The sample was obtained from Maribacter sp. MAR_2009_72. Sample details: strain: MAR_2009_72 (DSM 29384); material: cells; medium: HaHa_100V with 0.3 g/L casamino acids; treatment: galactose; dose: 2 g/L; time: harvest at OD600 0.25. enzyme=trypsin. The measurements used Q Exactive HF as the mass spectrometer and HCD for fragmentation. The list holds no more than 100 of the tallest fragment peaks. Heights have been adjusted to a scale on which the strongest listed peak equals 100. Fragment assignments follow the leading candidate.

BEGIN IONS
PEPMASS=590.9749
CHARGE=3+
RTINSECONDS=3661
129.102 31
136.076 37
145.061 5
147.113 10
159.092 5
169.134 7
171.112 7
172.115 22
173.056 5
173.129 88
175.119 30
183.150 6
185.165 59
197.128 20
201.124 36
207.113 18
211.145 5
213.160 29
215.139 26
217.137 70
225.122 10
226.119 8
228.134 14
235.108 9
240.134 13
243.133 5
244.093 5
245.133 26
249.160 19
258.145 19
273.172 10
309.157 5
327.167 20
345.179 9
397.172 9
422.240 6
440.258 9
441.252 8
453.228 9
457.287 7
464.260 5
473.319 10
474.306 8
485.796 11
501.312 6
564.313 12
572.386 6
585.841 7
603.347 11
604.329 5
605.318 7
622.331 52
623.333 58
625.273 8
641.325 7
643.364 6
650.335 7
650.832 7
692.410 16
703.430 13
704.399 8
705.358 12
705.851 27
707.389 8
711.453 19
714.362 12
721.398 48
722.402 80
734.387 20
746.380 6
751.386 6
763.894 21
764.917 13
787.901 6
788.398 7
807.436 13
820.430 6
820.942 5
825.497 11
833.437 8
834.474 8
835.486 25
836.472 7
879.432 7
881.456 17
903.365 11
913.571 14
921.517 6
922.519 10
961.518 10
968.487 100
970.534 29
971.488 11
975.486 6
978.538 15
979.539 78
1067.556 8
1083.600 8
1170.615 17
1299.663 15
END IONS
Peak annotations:
175.12  y1
564.31  y4
692.41  y5
807.44  y6
1083.60  y8
1170.62  y9
1299.66  y10
650.34  y10(2+)
714.36  y11(2+)
763.89  y12(2+)
820.43  y13(2+)
245.13  b2
734.39  b12(2+)
641.33  y10-18(2+)
705.36  y11-18(2+)
705.85  y11-17(2+)
217.14  a2
136.08  imm. Y
650.83  y10(2+) 13C
Ranked matches:
  MLVQESIYDKFIER (confidence 0.99)
Modifications: none
Intensity explained: 21%
Order not shown by the fragments: I7-Y8, F11-I12
Looks chimeric with: IVSFMESIVR, 2+, precursor 590.82. Ions: b2 213.16, y4 474.31, y5 603.35, y7 881.46, y8 968.49, y9 1067.56